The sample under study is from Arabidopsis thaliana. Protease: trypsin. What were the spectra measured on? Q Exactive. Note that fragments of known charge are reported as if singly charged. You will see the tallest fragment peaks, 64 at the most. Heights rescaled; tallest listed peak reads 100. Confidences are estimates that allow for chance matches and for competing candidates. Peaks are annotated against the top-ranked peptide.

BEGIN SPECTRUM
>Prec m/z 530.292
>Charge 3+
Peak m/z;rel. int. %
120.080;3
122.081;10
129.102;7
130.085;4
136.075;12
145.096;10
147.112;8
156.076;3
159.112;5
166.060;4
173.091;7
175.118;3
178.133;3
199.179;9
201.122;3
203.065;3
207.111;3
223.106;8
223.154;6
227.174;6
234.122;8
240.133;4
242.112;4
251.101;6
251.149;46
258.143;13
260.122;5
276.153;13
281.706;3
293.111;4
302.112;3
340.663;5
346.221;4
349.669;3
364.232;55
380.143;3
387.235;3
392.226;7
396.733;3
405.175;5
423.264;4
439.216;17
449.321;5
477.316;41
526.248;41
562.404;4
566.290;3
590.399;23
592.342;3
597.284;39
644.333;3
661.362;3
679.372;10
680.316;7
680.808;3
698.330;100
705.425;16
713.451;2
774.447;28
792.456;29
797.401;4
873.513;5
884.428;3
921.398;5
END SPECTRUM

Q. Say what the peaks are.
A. 147.11 y1 | 276.15 y2 | 439.22 y3 | 526.25 y4 | 597.28 y5 | 698.33 y6 | 349.67 y6^2 | 797.40 y7 | 884.43 y8 | 251.15 b2 | 364.23 b3 | 477.32 b4 | 590.40 b5 | 705.43 b6 | 792.46 b7 | 396.73 b7^2 | 129.10 y1-18 | 130.09 y1-17 | 258.14 y2-18 | 680.32 y6-18 | 340.66 y6-18^2 | 346.22 b3-18 | 774.45 b7-18 | 873.51 b8-18 | 223.15 a2 | 449.32 a4 | 562.40 a5 | 145.10 int. TA-28 | 173.09 int. TA | 199.18 int. IL-28 | 201.12 int. VT | 203.07 int. DS | 223.11 int. SY-28 | 227.17 int. IL | 242.11 int. TAS-18 | 251.10 int. SY | 260.12 int. TAS | 293.11 int. YE | 380.14 int. SYE | 136.08 Imm-Y

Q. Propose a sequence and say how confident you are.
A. LHILIDSVTASYEK
Estimated confidence: 99%
Close rivals: nothing close

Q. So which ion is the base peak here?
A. m/z 698.330 corresponds to y6, i.e. the last 6 residues (TASYEK), charge 1+.

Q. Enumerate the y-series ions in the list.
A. y1, y2, y3, y4, y5, y6, y7 and y8.

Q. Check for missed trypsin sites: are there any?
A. No.

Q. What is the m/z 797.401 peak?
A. The ion observed at m/z 797.401 is y7. It represents the last 7 residues (VTASYEK), charge 1+.